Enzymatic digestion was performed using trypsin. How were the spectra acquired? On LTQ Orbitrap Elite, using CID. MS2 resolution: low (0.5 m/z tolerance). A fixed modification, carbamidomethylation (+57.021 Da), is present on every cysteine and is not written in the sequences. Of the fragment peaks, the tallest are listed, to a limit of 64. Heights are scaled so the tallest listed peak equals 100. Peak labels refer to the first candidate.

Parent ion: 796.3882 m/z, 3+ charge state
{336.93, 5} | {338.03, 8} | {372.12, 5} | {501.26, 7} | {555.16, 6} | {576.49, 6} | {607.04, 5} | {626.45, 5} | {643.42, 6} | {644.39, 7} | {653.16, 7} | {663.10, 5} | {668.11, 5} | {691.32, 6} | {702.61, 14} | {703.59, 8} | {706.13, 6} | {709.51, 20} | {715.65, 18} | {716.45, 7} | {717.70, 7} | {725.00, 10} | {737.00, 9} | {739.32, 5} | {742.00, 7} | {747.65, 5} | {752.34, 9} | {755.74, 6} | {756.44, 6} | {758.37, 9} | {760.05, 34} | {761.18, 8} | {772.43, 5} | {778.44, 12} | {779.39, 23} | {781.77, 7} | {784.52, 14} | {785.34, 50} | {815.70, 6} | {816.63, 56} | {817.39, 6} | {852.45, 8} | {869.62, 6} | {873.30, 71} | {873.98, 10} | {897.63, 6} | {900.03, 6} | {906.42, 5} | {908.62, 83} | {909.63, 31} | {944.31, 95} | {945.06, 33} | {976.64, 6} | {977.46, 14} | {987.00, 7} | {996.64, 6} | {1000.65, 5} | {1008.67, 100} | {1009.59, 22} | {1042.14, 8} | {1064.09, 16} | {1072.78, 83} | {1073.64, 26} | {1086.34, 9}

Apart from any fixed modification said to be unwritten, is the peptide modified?
None to report.

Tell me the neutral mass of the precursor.
First m/z − 1.00728, then × 3: 2386.143 Da.

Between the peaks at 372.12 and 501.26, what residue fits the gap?
A residue mass of 129.04, that of glutamate (E), matches the observed gap of 129.14.

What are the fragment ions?
691.32 -> y5, 976.64 -> y8 +GVE, 702.61 -> y12++, 760.05 -> y13++ +D, 816.63 -> y14++ +L, 873.30 -> y15++ +L, 908.62 -> y16++ +A, 944.31 -> y17++ +A, 1008.67 -> y18++ +E, 1072.78 -> y19++ +Q, 715.65 -> y19+++, 758.37 -> y20+++ +Q, 372.12 -> b3 +DQQ, 501.26 -> b4 +E, 643.42 -> b6 +AA, 756.44 -> b7 +L, 869.62 -> b8 +L, 784.52 -> b15++, 906.42 -> b17++ +ED, 555.16 -> b5-NH3, 739.32 -> b7-NH3, 852.45 -> b8-NH3

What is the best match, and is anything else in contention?
1. DQQEAALLDVVNDGVEDLRCK, 99%

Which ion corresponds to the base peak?
That peak, m/z 1008.67, is y18++: the last 18 residues (EAALLDVVNDGVEDLRCK), charge 2+.

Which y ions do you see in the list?
y5, y8, y12, y13, y14, y15, y16, y17, y18, y19 and y20.